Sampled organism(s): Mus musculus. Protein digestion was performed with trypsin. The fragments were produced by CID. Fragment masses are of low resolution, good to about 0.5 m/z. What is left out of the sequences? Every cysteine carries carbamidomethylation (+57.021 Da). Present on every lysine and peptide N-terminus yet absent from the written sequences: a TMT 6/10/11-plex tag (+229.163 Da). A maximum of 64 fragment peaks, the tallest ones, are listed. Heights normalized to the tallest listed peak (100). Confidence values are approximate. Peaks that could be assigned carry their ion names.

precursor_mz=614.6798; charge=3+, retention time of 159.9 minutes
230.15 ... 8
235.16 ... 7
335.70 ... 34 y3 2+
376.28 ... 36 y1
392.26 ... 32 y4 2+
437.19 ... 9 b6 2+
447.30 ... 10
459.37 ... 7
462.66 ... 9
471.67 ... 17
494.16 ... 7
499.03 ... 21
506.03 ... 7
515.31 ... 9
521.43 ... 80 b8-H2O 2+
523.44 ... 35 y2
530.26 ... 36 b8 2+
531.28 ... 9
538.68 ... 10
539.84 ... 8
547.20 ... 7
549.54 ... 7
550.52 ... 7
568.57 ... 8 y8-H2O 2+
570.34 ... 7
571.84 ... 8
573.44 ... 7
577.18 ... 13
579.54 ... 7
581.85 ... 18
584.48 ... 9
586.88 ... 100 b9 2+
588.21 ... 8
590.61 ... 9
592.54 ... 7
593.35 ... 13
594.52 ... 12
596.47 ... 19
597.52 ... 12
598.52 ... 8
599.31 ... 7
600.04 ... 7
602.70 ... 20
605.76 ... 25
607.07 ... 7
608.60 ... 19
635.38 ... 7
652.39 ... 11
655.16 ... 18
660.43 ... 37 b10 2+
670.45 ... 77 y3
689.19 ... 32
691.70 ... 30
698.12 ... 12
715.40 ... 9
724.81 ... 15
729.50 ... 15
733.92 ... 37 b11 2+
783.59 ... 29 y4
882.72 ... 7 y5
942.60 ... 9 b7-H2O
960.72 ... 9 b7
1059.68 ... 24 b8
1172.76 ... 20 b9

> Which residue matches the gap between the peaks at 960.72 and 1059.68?
The interval measures 98.96 and matches valine (V), residue mass 99.07.

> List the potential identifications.
TPNFPSSVLFM[Oxidation]K, 0.99